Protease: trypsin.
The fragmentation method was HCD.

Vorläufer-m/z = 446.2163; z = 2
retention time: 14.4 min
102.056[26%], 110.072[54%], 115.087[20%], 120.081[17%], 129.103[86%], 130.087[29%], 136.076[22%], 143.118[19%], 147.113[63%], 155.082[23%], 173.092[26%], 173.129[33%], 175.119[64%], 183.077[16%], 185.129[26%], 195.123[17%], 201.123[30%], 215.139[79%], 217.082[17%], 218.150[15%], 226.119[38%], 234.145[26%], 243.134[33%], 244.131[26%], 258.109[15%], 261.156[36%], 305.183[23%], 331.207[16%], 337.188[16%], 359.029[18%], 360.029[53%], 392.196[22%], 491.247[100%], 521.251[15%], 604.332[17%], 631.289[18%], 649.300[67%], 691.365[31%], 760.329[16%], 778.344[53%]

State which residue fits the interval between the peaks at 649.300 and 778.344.
The gap is 129.044, which matches glutamate (E), residue mass 129.043.

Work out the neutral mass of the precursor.
M = (m/z − 1.00728) × 2 = 890.418 Da.

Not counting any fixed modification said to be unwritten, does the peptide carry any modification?
No, there is none to report.

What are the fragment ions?
102.056 = Imm-E, 129.103 = y1-H2O, 130.087 = y1-NH3, 147.113 = y1, 215.139 = a2, 243.134 = b2, 244.131 = y2-NH3, 261.156 = y2, 392.196 = y3, 631.289 = y5-H2O, 649.300 = y5, 760.329 = y6-H2O, 778.344 = y6

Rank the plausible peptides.
1) LEEQMNK (prob. 98%)
Apparently also in the isolation window: EASLGEASK [z=2] - 234.145 = y2, 305.183 = y3, 491.247 = y5, 604.332 = y6, 691.365 = y7